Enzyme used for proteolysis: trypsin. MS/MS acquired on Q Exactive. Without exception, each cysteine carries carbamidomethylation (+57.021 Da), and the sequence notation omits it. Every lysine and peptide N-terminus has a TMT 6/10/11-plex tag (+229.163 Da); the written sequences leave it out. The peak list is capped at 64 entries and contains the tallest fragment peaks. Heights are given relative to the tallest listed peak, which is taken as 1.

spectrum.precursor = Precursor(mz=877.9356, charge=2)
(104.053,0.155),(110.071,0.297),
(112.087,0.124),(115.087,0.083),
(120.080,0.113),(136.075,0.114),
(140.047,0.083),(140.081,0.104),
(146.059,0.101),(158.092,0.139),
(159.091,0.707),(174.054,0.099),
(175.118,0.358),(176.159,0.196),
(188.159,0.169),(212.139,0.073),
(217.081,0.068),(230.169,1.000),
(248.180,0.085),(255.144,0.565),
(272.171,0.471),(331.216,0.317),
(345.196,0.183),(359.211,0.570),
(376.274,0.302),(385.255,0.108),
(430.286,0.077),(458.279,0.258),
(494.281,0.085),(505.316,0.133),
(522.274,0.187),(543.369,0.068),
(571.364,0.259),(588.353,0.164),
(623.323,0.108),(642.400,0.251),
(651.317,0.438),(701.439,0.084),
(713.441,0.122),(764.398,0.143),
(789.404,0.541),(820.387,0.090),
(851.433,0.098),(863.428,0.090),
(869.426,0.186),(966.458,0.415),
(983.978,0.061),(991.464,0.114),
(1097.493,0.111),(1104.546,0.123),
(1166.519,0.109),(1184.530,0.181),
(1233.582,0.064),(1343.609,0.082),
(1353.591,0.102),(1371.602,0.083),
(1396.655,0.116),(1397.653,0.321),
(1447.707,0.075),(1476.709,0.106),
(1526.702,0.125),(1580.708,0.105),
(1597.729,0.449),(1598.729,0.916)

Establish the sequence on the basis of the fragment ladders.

The precursor at m/z 877.9356 with charge 2+ has a neutral mass of 1753.857 Da.

Reading the y ions from the C-terminus, with water plus a proton (19.018) as the start:
y1 175.118: +156.100 = R
y2 272.171: +97.053 = P
y3 385.255: +113.084 = L/I
y 789.404: +404.149 = a gap, left open
y 991.464: +202.060 = a gap that may be A + M, or D + S (this step gives no order)
y 1104.546: +113.082 = L/I
y 1233.582: +129.036 = E
y 1396.655: +163.073 = Y
Intact peptide (MH+) less the final y ion: 358.21 = E with the terminal +229.16

The b-ion series, read from the N-terminus, with a start of 1.007 (one proton):
b1 359.211: +358.204 = E with the terminal +229.16
b2 522.274: +163.063 = Y
b3 651.317: +129.043 = E
b4 764.398: +113.081 = L/I
b5 851.433: +87.035 = S
b6 966.458: +115.025 = D
b7 1097.493: +131.035 = M
b8 1184.530: +87.037 = S

The complement of y 385.255 lies 186.09 from b 1184.530: W

EYELSDMSWLPR, calculated mass 1753.855 Da, is the peptide that was matched. The mass differences alone cannot distinguish L from I.

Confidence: 99%
Fragment annotation: 230.169 whole tag, 159.091 W immonium, 359.211 b1, 255.144 y2-NH3, 789.404 y6, 272.171 y2, 651.317 b3, 966.458 b6, 175.118 y1, 331.216 a1, 522.274 b2, 869.426 precursor-NH3++, 1184.530 b8, 104.053 M immonium, 764.398 b4, 158.092 y1-NH3, 112.087 R-NH3 immonium, 1104.546 y9, 1396.655 y11, 991.464 y8, 136.075 Y immonium, 1097.493 b7, 1166.519 b8-H2O, 385.255 y3, 623.323 a3, 851.433 b5, 494.281 a2, 1233.582 y10